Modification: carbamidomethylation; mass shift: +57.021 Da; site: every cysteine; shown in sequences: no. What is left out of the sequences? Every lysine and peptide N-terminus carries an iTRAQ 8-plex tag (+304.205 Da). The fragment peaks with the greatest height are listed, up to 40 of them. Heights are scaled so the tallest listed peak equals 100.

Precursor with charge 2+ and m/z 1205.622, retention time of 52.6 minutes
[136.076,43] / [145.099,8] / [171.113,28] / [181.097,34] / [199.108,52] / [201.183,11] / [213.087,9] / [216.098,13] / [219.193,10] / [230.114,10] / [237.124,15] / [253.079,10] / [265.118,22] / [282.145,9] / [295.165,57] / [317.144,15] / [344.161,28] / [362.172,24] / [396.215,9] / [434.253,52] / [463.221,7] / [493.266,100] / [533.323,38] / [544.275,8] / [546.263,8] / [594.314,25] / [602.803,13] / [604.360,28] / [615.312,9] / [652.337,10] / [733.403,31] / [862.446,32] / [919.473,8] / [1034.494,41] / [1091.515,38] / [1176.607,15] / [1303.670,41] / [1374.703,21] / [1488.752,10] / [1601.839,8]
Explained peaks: y2 (295.17) | y3 (396.22) | y4 (493.27) | y5 (594.31) | b1 (434.25) | b2 (533.32) | b3 (604.36) | b4 (733.40) | b5 (862.45) | b6 (919.47) | b7 (1034.49) | b8 (1091.52) | b10 (1303.67) | b11 (1374.70) | b13 (1488.75) | b14 (1601.84) | int(VA) (171.11) | int(TP-H2O) (181.10) | int(TP) (199.11) | int(SQ) (216.10) | int(QT) (230.11) | int(TY-CO) (237.12) | int(TY) (265.12) | int(SQT) (317.14) | int(PTY-H2O) (344.16) | int(PTY) (362.17) | int(TPTY) (463.22) | immonium Y (136.08)
Leading candidate: EVAEEGDGLVAGGLSQTPTYL
Estimated confidence: very strong, 99%
Mods: only the fixed ones
Elemental formula: C98[13C]7H168N25[15N]O38
Monoisotopic mass: 2409.2218 Da
Cleavages seen: 16 of 20
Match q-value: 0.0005
Organism: Penaeus vannamei
Peptide ends: one end was not made by the enzyme
Residues the ladder does not order: L9-V10, S15-Q16, Y20-L21

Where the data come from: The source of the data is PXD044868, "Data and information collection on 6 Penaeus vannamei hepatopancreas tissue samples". Biological source: Penaeus vannamei. Recorded for this sample: material: hepatopancreas; treatment: white spot syndrome virus infection; time: 12 h post infection. Digestion of the proteins employed trypsin. Instrument used: Q Exactive HF.